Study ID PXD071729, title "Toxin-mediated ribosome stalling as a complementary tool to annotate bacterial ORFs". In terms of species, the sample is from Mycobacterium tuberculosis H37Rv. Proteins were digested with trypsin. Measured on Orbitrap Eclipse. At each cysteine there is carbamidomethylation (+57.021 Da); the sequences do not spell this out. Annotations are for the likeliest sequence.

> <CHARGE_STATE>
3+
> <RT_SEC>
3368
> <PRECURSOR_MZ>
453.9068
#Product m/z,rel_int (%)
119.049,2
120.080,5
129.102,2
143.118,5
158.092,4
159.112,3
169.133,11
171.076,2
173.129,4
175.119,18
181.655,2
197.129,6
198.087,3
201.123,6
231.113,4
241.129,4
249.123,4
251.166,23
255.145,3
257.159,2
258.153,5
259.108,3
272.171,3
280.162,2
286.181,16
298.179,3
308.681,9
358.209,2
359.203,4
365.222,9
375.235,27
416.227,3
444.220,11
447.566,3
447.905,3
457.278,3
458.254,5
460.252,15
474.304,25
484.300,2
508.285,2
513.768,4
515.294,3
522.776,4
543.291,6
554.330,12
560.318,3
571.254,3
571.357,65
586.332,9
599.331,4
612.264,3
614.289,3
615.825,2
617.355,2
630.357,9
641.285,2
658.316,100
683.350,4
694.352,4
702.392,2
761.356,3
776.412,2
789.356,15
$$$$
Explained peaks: b3^2+ at 158.092; internal PV-CO at 169.133; internal VT-CO at 173.129; y1 at 175.119; internal PV at 197.129; internal VT at 201.123; b2-NH3 at 241.129; y2-NH3 at 257.159; b2 at 258.153; y5^2+ at 286.181; internal PVT at 298.179; y3-NH3 at 358.209; y3 at 375.235; a4 at 416.227; b4 at 444.220; prec-H2O^3+ at 447.905; y4-NH3 at 457.278; y4 at 474.304; a5 at 515.294; b5 at 543.291; y5-NH3 at 554.330; y5 at 571.357; b6-NH3 at 641.285; b6 at 658.316; y6 at 702.392; a7 at 761.356; b7 at 789.356
Leading candidate: TRGEVDMPVTVR - very strong
PTMs: none
Share of listed intensity explained: 68%
Bond coverage: 9 of 11
From protein: 3-methyl-2-oxobutanoate dehydrogenase subunit beta (bkdB, P9WIS1)
Location: 127-138
Order not fixed by the main ion series: T1-R2, T10-V11